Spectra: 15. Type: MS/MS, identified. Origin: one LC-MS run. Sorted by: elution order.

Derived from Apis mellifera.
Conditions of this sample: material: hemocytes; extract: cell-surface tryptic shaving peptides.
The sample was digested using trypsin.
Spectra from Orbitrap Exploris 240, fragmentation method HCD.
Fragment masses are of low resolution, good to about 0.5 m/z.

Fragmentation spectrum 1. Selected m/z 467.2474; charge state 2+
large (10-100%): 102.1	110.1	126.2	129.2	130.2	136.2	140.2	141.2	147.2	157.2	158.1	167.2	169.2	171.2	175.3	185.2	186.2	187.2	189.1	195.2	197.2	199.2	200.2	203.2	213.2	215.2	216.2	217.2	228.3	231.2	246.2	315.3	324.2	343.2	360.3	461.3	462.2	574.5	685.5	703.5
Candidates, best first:
- ETELTNVK | very strong, 99%
Formula: C39H68N10O16; Calculated mass: 932.4815 Da; Error: -1.3 ppm; From protein: Enolase-phosphatase E1 (LOC411809, A0A7M7L4F2)
Assigned peaks: a1 at 102.1, y1-H2O at 129.2, y1 at 147.2, a2 at 203.2, b2-H2O at 213.2, y2-H2O at 228.3, b2 at 231.2, y2 at 246.2, y3 at 360.3, y4 at 461.3, y4 isotope at 462.2, y5 at 574.5, y6-H2O at 685.5, y6 at 703.5

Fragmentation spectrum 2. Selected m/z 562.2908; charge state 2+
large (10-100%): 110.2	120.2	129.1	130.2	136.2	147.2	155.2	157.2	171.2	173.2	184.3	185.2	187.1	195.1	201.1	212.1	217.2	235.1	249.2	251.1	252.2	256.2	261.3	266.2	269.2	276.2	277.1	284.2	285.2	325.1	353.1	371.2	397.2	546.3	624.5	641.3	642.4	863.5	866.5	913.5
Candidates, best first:
- NPGTIEDLHK | very strong, 99%
Formula: C48H78N14O17; Calculated mass: 1122.5669 Da; Error: +0.1 ppm; From protein: Mitochondrial import receptor subunit TOM40 homolog 1 (408284, A0A7M7R299)
Assigned peaks: H immonium at 110.2, y1-H2O at 129.1, y1 at 147.2, b2-NH3 at 195.1, b2 at 212.1, b3-H2O at 251.1, b3-NH3 at 252.2, y2-H2O at 266.2, b3 at 269.2, y2 at 284.2, b4-NH3 at 353.1, y3 at 397.2, y5 at 641.3

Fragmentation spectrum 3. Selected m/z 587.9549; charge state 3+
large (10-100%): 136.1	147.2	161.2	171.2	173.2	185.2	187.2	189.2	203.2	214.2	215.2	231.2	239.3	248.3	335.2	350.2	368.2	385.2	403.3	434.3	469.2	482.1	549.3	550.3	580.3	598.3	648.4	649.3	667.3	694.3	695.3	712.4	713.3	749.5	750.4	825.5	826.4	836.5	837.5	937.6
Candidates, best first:
- TEHTENLTSTVDVSTK | very strong, 99%
Formula: C72H120N20O31; Calculated mass: 1760.8428 Da; Error: +0.0 ppm; From protein: Restin homolog (LOC100576717, A0A7M7GAZ3)
Assigned peaks: y1 at 147.2, a2 at 203.2, b2 at 231.2, y2 at 248.3, y3 at 335.2, b3-H2O at 350.2, b3 at 368.2, y4 at 434.3, b4 at 469.2, y5 at 549.3, y5 isotope at 550.3, b5-H2O at 580.3, b5 at 598.3, y6 at 648.4, y6 isotope at 649.3, b6-H2O at 694.3, b6 at 712.4, b6 isotope at 713.3, y7 at 749.5, y7 isotope at 750.4, b7 at 825.5, b7 isotope at 826.4, y8 at 836.5, y8 isotope at 837.5, y9 at 937.6

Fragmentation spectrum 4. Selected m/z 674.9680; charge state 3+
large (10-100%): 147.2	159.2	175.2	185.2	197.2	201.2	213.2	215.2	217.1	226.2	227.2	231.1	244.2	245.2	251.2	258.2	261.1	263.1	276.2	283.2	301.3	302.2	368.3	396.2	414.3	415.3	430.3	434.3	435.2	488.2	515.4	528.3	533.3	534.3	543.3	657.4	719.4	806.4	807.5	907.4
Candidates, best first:
- EIEDKENEETSWVGSDR | strong, 90%
Formula: C83H127N23O36; Calculated mass: 2021.8814 Da; Error: +0.4 ppm; From protein: Eukaryotic translation initiation factor 2 subunit 2 (LOC100578660, A0A7M7MS08)
Assigned peaks: W immonium at 159.2, y1 at 175.2, a2 at 215.2, y4 at 434.3, y4 isotope at 435.2, y5 at 533.3, y5 isotope at 534.3, y6 at 719.4, y7 at 806.4, y8 at 907.4

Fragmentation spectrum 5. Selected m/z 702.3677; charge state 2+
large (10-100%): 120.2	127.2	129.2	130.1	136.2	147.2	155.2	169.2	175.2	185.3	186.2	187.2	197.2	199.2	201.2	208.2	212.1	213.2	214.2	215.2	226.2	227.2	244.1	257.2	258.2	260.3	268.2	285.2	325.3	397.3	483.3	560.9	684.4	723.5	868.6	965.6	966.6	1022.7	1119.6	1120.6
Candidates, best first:
- NVAPGPGGLEDHLK | very strong, 99%
Formula: C61H98N18O20; Calculated mass: 1402.7205 Da; Error: +0.3 ppm; From protein: Coatomer subunit alpha (550806, A0A7M7R704)
Assigned peaks: y1-H2O at 129.2, y1-NH3 at 130.1, y1 at 147.2, a2 at 186.2, b2-NH3 at 197.2, b2 at 214.2, a3 at 257.2, y2 at 260.3, b3-NH3 at 268.2, b3 at 285.2, y3 at 397.3, y9^2+ at 483.3, y8 at 868.6, y9 at 965.6, y9 isotope at 966.6, y10 at 1022.7, y11 at 1119.6, y11 isotope at 1120.6

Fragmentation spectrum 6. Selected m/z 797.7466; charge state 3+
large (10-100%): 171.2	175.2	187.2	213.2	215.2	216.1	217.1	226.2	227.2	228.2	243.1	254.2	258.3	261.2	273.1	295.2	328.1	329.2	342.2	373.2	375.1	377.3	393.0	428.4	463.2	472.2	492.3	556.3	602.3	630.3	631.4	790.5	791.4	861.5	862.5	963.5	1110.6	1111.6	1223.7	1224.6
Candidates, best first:
- RPHAPAPGASVSTSTIAGIQDTEK | strong, 90%
Formula: C101H167N31O36; Calculated mass: 2390.2190 Da; Error: -0.4 ppm; From protein: RANBP2-like and GRIP domain-containing protein 5/6 isoform X1 (LOC726272, A0A7M7LNT8)
Assigned peaks: a2 at 226.2, b2 at 254.2, y3 at 377.3, b8^2+ at 393.0, b9^2+ at 428.4, y4 at 492.3, b6 at 630.3, y7 at 790.5, y7 isotope at 791.4, y8 at 861.5

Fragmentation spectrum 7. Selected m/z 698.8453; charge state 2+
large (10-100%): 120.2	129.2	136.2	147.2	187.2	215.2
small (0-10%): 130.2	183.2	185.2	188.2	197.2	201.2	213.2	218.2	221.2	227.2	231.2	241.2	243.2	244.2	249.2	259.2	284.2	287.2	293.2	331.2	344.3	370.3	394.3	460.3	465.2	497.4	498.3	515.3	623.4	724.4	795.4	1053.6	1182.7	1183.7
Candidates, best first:
- TLEEEATYEIAK | very strong, 99%
Formula: C61H97N13O24; Calculated mass: 1395.6769 Da; Error: -0.6 ppm; From protein: DNA ligase (408752, A0A7M7GNE7)
Assigned peaks: y1-H2O at 129.2, Y immonium at 136.2, y1 at 147.2, a2 at 187.2, b2-H2O at 197.2, y2-NH3 at 201.2, b2 at 215.2, y2 at 218.2, y3 at 331.2, b3 at 344.3, y4 at 460.3, y5 at 623.4, y6 at 724.4, y7 at 795.4, y9 at 1053.6, y10 at 1182.7, y10 isotope at 1183.7

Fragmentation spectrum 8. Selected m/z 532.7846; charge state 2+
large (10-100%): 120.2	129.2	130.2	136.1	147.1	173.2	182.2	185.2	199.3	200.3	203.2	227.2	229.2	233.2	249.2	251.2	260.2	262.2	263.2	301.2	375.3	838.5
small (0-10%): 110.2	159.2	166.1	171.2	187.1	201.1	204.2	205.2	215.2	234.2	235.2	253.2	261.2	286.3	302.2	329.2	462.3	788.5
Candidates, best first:
- LINFDSDIK | very strong, 99%
Formula: C48H77N11O16; Calculated mass: 1063.5550 Da; Error: -0.3 ppm; From protein: Uncharacterized protein LOC725662 isoform X1 (LOC725662, A0A7M7MVK3)
Assigned peaks: F immonium at 120.2, y1-H2O at 129.2, y1 at 147.1, a2 at 199.3, b2 at 227.2, y2 at 260.2, y3 at 375.3, y4 at 462.3, b7-NH3 at 788.5, y7 at 838.5

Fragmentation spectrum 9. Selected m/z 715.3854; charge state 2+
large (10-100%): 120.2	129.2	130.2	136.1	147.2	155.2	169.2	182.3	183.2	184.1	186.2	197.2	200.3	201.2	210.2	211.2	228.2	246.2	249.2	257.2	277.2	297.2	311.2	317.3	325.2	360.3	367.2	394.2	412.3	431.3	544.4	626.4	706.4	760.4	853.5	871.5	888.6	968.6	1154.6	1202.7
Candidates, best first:
- QVNSLQSELNAVK | very strong, 99%
Formula: C60H104N18O22; Calculated mass: 1428.7573 Da; Error: -0.7 ppm; From protein: Kinectin isoform X1 (LOC409414, A0A7M7L2R2)
Assigned peaks: y1-H2O at 129.2, y1 at 147.2, a2 at 200.3, b2-H2O at 210.2, b2-NH3 at 211.2, b2 at 228.2, y2 at 246.2, y3 at 317.3, b3-NH3 at 325.2, b4-NH3 at 412.3, y4 at 431.3, y5 at 544.4, p-H2O^2+ at 706.4, y7 at 760.4, y8-NH3 at 871.5, y8 at 888.6, y11 at 1202.7

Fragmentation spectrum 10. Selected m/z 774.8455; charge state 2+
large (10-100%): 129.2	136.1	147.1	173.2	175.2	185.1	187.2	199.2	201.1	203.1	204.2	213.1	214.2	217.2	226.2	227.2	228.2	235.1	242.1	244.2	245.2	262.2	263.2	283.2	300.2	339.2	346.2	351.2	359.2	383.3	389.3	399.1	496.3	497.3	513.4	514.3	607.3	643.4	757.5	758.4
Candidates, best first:
- FNEDETAVEYFGK | very strong, 99%
Formula: C70H97N15O25; Calculated mass: 1547.6780 Da; Error: -1.0 ppm; From protein: DNA-directed RNA polymerase subunit beta (725719, A0A7M7LKF5)
Assigned peaks: Y immonium at 136.1, y1 at 147.1, y2 at 204.2, b2-H2O at 244.2, b2-NH3 at 245.2, b2 at 262.2, y3 at 351.2, y4-H2O at 496.3, y4 at 514.3, y5 at 643.4

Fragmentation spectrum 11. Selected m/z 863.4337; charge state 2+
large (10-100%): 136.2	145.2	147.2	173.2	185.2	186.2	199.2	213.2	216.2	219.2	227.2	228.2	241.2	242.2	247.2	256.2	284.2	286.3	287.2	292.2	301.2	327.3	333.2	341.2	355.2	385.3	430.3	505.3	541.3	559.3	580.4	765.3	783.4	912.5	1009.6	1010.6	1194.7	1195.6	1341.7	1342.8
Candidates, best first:
- TAIVFGQPESHEPWK | very strong, 99%
Formula: C80H116N20O23; Calculated mass: 1724.8522 Da; Error: +0.4 ppm; From protein: serine C-palmitoyltransferase (411447, A0A7M7R526)
Assigned peaks: a2 at 145.2, y1 at 147.2, b2 at 173.2, b3 at 286.3, y2 at 333.2, b4 at 385.3, y3 at 430.3, y8^2+ at 505.3, y4-H2O at 541.3, y4 at 559.3, y6-H2O at 765.3, y6 at 783.4, y7 at 912.5, y8 at 1009.6, y8 isotope at 1010.6, y10 at 1194.7, y10 isotope at 1195.6, y11 at 1341.7, y11 isotope at 1342.8

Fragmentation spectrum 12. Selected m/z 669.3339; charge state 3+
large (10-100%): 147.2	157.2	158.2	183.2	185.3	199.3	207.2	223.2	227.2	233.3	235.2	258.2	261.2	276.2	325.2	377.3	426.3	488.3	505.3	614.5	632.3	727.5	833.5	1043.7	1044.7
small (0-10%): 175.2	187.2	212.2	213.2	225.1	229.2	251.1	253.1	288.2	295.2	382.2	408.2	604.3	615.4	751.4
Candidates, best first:
- ALFSYEDHPINTIQTEK | strong, 90%
Formula: C90H136N22O30; Calculated mass: 2004.9793 Da; Error: +0.3 ppm; From protein: Minor histocompatibility antigen H13 (409870, A0A7M7H0N1)
Assigned peaks: y1 at 147.2, a2 at 157.2, b2 at 185.3, y2-H2O at 258.2, y2 at 276.2, y3 at 377.3, y4-NH3 at 488.3, y4 at 505.3, b13^2+ at 751.4, y7 at 833.5, y9 at 1043.7, y9 isotope at 1044.7

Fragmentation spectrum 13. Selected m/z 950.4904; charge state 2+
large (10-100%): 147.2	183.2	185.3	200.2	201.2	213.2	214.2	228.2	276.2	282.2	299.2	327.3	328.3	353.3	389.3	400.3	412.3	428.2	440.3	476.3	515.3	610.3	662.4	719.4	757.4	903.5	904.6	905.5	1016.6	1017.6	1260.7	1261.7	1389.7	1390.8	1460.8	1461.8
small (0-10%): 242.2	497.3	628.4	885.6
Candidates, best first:
- LVNLAEDELPSGWSLEK | very strong, 99%
Formula: C85H134N20O29; Calculated mass: 1898.9626 Da; Error: +1.9 ppm; From protein: Restin homolog (LOC100576717, A0A7M7GAZ3)
Assigned peaks: y1 at 147.2, a2 at 185.3, b2 at 213.2, y2 at 276.2, a3 at 299.2, b3 at 327.3, y3 at 389.3, a4 at 412.3, b4 at 440.3, y4 at 476.3, y5 at 662.4, y6 at 719.4, y8 at 903.5, y8 isotope at 904.6, y9 at 1016.6, y9 isotope at 1017.6, y11 at 1260.7, y11 isotope at 1261.7, y12 at 1389.7, y12 isotope at 1390.8, y13 at 1460.8, y13 isotope at 1461.8

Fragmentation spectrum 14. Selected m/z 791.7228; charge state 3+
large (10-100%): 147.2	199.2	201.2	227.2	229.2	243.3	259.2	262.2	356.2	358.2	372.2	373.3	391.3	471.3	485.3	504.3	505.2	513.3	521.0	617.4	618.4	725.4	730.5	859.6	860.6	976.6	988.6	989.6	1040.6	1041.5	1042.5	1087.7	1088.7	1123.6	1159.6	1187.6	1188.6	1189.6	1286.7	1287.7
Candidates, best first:
- IM[+15.9949]DHPDISDFVVEEILIEDK | very strong, 99%
Formula: C105H165N23O37S; Calculated mass: 2372.1457 Da; Error: +0.3 ppm; From protein: Hemocytin isoform X1 (LOC411597, A0A7M7GRN2)
Assigned peaks: y1 at 147.2, b2-H2O at 243.3, y2 at 262.2, b3-H2O at 358.2, y3-H2O at 373.3, y3 at 391.3, a4 at 485.3, y4 at 504.3, y4 isotope at 505.2, b4 at 513.3, b9^2+ at 521.0, y5 at 617.4, y5 isotope at 618.4, b6 at 725.4, y6 at 730.5, y7 at 859.6, y7 isotope at 860.6, y8 at 988.6, y8 isotope at 989.6, b9 at 1040.6, b9 isotope at 1041.5, y9 at 1087.7, y9 isotope at 1088.7, a10 at 1159.6, b10 at 1187.6, b10 isotope at 1188.6, b11 at 1286.7, b11 isotope at 1287.7

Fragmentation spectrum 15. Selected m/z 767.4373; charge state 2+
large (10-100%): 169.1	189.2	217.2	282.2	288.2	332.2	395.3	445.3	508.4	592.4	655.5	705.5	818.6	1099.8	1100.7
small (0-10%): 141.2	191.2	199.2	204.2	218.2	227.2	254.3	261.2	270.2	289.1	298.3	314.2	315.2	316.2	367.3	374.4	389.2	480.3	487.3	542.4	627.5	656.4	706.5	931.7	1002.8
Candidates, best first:
- SEAFPAILLFLQGK | very strong, 99%
Formula: C74H116N16O19; Calculated mass: 1532.8603 Da; Error: -0.1 ppm; From protein: Endoplasmic reticulum resident protein 29 (724341, A0A7M7LSQ8)
Assigned peaks: a2 at 189.2, b2-H2O at 199.2, y2 at 204.2, b2 at 217.2, b3-H2O at 270.2, b3 at 288.2, y3-H2O at 314.2, y3-NH3 at 315.2, y3 at 332.2, y4 at 445.3, y5 at 592.4, y6 at 705.5, y6 isotope at 706.5, y7 at 818.6, y8 at 931.7, y9 at 1002.8, y10 at 1099.8, y10 isotope at 1100.7